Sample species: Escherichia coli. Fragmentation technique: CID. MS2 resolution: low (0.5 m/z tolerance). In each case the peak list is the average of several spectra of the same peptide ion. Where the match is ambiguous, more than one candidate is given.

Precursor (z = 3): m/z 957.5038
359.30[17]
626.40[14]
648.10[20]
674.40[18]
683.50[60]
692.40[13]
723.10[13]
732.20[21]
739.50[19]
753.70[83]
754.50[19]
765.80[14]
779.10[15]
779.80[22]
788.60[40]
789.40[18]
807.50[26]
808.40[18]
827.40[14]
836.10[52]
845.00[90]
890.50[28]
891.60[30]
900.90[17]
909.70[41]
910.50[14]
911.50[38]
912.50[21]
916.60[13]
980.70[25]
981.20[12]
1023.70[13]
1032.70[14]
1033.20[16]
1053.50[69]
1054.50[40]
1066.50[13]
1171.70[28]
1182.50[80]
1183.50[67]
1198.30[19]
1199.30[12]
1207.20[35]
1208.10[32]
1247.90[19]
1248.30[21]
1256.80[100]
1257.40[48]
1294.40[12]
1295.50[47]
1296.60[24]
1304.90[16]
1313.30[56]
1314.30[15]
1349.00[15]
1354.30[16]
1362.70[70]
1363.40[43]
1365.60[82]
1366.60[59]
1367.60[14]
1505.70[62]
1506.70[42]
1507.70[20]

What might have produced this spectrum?
RPTTLGLGDGPNDAPLLEVM[Oxidation]DYAVIVK
Reliability: secure, 99%

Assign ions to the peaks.
1256.80 (b24 2+) | 845.00 (b17 2+) | 753.70 (y13 2+) | 1365.60 (b14) | 1182.50 (y10) | 1362.70 (b26 2+) | 1053.50 (y9) | 1183.50 (y10 isotope) | 1505.70 (y13) | 683.50 (b14 2+) | 1366.60 (b14 isotope) | 1313.30 (b25 2+) | 836.10 (b17-H2O 2+) | 1295.50 (y11) | 1506.70 (y13 isotope) | 909.70 (b18 2+) | 788.60 (b16 2+) | 1054.50 (y9 isotope) | 911.50 (b9) | 1207.20 (b23 2+) | 1171.70 (b22 2+) | 807.50 (y7) | 980.70 (y18 2+) | 1296.60 (y11 isotope) | 732.20 (b15 2+) | 912.50 (b9 isotope) | 648.10 (b13 2+ or y11 2+) | 739.50 (b7) | 674.40 (b14-H2O 2+ or y6-H2O) | 359.30 (y3) | 900.90 (b18-NH3 2+ or b18-H2O 2+) | 626.40 (b6) | 1032.70 (b20 2+) | 692.40 (y6) | 1066.50 (y20 2+)

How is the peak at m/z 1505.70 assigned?
It is y13 at m/z 1505.70: the last 13 residues (PLLEVMDYAVIVK), charge 1+.

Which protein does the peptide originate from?
Mannosyl-3-phosphoglycerate phosphatase (yedP, P76329), residues 206 to 232.